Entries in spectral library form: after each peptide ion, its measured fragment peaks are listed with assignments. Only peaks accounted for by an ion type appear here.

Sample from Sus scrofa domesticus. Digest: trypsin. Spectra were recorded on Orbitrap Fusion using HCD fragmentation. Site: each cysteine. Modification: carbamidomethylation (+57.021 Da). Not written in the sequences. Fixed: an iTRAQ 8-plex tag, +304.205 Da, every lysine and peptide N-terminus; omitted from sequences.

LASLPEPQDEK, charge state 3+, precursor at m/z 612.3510
(199.11 207) (PE-CO internal);
(226.12 305) (PQ internal);
(227.10 315) (PE internal);
(341.14 224) (PQD internal);
(418.29 817) (b1);
(451.31 999) (y1);
(460.75 386) (y5 2+);
(489.33 444) (b2);
(558.35 660) (b3-H2O);
(576.36 861) (b3);
(580.36 334) (y2);
(661.45 377) (a4);
(671.44 395) (b4-H2O);
(689.45 483) (b4);
(695.38 529) (y3);
(806.42 179) (y4-NH3);
(915.54 286) (b6);
(920.49 350) (y5)
Certainty: secure

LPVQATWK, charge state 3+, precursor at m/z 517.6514
(159.09 186) (Imm-W);
(310.69 47) (y2-NH3 2+);
(390.30 80) (a1);
(418.29 999) (b1);
(451.31 695) (y1);
(515.35 44) (b2);
(614.41 178) (b3);
(637.39 121) (y2);
(738.45 81) (y3)
Certainty: secure

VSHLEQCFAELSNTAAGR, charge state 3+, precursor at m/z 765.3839
(110.07 405) (Imm-H);
(175.12 338) (y1);
(305.68 301) (b3-H2O 2+);
(314.69 999) (b3 2+);
(371.23 376) (b4 2+);
(374.22 192) (y4);
(404.28 710) (b1);
(435.75 679) (b5 2+);
(473.30 326) (b2-H2O);
(491.31 638) (b2);
(499.78 634) (b6 2+);
(579.80 427) (b7 2+);
(589.30 204) (y6);
(600.37 248) (a3);
(610.36 206) (b3-H2O);
(628.37 677) (b3);
(653.34 176) (b8 2+);
(676.34 800) (y7);
(741.46 242) (b4);
(789.42 640) (y8);
(870.50 268) (b5);
(918.47 516) (y9);
(989.50 655) (y10);
(1136.57 340) (y11);
(1296.61 207) (y12)
Certainty: secure